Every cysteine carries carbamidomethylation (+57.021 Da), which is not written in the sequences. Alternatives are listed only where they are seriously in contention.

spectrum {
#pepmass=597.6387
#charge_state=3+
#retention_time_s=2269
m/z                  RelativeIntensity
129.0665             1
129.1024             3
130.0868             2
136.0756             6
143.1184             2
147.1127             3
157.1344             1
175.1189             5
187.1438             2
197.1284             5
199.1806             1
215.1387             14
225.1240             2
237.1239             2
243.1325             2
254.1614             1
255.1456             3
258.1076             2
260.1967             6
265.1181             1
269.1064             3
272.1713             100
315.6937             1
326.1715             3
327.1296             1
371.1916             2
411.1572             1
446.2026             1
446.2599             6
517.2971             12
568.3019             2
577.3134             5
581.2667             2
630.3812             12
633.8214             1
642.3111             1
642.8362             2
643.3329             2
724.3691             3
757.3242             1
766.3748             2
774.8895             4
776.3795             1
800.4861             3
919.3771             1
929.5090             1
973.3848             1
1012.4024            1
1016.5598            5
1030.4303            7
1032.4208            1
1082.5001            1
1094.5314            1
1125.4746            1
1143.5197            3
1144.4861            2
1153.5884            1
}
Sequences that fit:
#1 ELTYMHSEGILAGELK (prob. 0.99)
Mods: none | Elemental formula: C79H127N19O26S | Matched intensity: 45% | Bonds covered: 11 of 15 | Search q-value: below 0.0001 | Observed mass: 1789.894 Da
Assigned peaks: 147.1127 [y(1)+ +K]; 260.1967 [y(2)+ +L]; 446.2599 [y(4)+ +GE]; 517.2971 [y(5)+ +A]; 630.3812 [y(6)+ +L]; 315.6937 [y(6)++]; 800.4861 [y(8)+ +GI]; 1016.5598 [y(10)+ +SE]; 577.3134 [y(11)++ +H]; 642.8362 [y(12)++ +M]; 724.3691 [y(13)++ +Y]; 774.8895 [y(14)++ +T]; 243.1325 [b(2)+ +EL]; 581.2667 [b(10)++]; 129.1024 [y(1)-H2O+]; 130.0868 [y(1)-NH3+]; 766.3748 [y(14)-NH3++]; 225.1240 [b(2)-H2O+]; 326.1715 [b(3)-H2O+]; 1030.4303 [b(9)-H2O+]; 1143.5197 [b(10)-H2O+]; 215.1387 [a(2)+]; 129.0665 [internal AG]; 237.1239 [internal TY-CO]; 258.1076 [internal AGE]; 265.1181 [internal TY]; 269.1064 [internal MH]; 371.1916 [internal LAGE]; 136.0756 [Imm-Y]; 643.3329 [y(12)++ M+1]

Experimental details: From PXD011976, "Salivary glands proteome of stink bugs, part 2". The sample originates from Nezara viridula. The sample: material: salivary glands; sex and stage: mature female; extract: soluble protein extract, trypsin digest. For digestion, trypsin was used. The instrument in this experiment was Q Exactive Plus.